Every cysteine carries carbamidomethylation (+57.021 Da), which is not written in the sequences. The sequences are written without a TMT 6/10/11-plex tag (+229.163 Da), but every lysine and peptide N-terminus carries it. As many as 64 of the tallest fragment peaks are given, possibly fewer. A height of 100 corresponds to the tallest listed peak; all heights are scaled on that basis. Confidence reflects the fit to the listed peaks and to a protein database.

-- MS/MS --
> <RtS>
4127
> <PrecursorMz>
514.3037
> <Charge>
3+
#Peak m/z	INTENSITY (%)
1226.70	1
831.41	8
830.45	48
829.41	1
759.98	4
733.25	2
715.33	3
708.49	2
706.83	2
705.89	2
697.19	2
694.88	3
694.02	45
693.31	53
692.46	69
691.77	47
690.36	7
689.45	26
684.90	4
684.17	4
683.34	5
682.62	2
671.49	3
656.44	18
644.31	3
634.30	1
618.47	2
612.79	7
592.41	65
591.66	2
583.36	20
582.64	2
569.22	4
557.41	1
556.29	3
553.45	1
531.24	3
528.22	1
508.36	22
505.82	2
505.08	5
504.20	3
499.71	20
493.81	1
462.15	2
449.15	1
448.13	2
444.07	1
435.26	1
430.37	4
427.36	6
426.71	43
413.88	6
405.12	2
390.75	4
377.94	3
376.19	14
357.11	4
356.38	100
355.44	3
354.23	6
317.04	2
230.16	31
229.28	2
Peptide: SLTLADALEK plus a sodium ion in place of a proton (+21.982 Da), site not determined, uncertain
Neutral mass: 1539.889 Da
Identified fragments:
- 376.19: y1
- 413.88: y5++
- 426.71: b6++
- 430.37: b2
- 462.15: b7++
- 505.08: y2
- 505.82: y7++
- 508.36: precursor-H2O+++
- 531.24: b3
- 556.29: y8++
- 583.36: b9++
- 612.79: y9++
- 618.47: y3
- 644.31: b4
- 671.49: y4-H2O
- 689.45: y4
- 690.36: y4 isotope
- 715.33: b5

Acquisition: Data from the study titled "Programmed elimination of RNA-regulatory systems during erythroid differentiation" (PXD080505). Species in the dataset: Homo sapiens and Mus musculus. Sample conditions: material: sorted blood reticulocytes; method: TMT multiplexed, SPS-MS3 with FAIMS; fraction: BPRP fraction 09. Protease for the digest: trypsin. Precursors were fragmented using CID. Fragment masses are of low resolution, good to about 0.5 m/z.